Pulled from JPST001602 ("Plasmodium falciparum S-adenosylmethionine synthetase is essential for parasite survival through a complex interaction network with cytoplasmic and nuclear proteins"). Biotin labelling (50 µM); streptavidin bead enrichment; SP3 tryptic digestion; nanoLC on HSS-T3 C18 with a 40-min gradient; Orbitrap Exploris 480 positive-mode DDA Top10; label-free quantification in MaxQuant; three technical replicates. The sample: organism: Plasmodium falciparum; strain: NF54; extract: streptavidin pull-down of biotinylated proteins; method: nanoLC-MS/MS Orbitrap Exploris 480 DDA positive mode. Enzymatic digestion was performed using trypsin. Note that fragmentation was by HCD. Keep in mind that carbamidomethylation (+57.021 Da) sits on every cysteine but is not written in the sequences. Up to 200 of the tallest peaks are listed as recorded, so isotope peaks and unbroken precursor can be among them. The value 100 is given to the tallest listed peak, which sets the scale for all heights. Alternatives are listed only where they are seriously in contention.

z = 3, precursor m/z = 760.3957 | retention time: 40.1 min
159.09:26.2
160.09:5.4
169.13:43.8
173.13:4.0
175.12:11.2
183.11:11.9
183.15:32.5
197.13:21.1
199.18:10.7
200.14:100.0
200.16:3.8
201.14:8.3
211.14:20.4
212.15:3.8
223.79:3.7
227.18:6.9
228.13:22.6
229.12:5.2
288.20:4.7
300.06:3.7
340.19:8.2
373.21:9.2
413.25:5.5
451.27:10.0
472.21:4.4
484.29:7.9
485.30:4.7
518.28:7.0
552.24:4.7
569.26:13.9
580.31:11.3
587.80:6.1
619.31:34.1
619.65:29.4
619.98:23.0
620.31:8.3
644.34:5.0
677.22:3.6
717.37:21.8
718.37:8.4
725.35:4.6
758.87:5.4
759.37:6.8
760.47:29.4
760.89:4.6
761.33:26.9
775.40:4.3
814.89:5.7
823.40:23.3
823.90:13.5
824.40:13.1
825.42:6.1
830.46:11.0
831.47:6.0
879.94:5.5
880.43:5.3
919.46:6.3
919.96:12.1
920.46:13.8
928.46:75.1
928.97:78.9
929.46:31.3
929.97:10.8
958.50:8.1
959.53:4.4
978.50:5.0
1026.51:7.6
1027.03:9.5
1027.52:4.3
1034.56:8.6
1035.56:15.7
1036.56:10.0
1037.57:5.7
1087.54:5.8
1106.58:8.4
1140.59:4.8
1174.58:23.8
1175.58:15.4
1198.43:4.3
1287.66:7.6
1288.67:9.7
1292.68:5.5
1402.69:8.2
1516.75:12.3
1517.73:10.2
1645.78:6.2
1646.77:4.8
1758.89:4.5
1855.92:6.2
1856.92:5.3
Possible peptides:
* NIPVPLENDLSEQIHEYLR - 99%
Formula: C101H159N27O33 | Theoretical neutral mass: 2278.1594 Da | Precursor mass error: +2.6 ppm | Matched intensity: 65% | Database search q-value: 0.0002 | Precursor neutral mass: 2278.165 Da
Fragment annotation: 169.13 is internal PV-CO, 175.12 is y1+, 183.15 is internal IP-CO, 197.13 is internal PV, 200.14 is a2+, 201.14 is a2+ isotope, 211.14 is internal IP, 212.15 is internal IP isotope, 228.13 is b2+, 229.12 is internal DL, 288.20 is y2+, 340.19 is internal PLE, 451.27 is y3+, 569.26 is internal PLEND, 580.31 is y4+, 587.80 is y9++, 644.34 is y10++, 717.37 is y5+, 718.37 is y5+ isotope, 814.89 is y13-NH3++, 823.40 is y13++, 823.90 is y13++ isotope, 824.40 is y13++ 2nd isotope, 830.46 is y6+, 831.47 is y6+ isotope, 879.94 is y14++, 919.46 is y15-H2O++, 919.96 is y15-NH3++, 920.46 is y15-NH3++ isotope, 928.46 is y15++, 928.97 is y15++ isotope, 929.46 is y15++ 2nd isotope, 958.50 is y7+, 1026.51 is y17++, 1087.54 is y8+, 1174.58 is y9+, 1175.58 is y9+ isotope, 1287.66 is y10+, 1288.67 is y10+ isotope, 1402.69 is y11+, 1516.75 is y12+, 1645.78 is y13+, 1646.77 is y13+ isotope, 1758.89 is y14+, 1855.92 is y15+, 1856.92 is y15+ isotope
Probably mixed in: LLWAPIVDSVYNK (2+), giving 227.18 is b2+, 413.25 is b3+, 484.29 is b4+, 725.35 is y6+, 1034.56 is y9+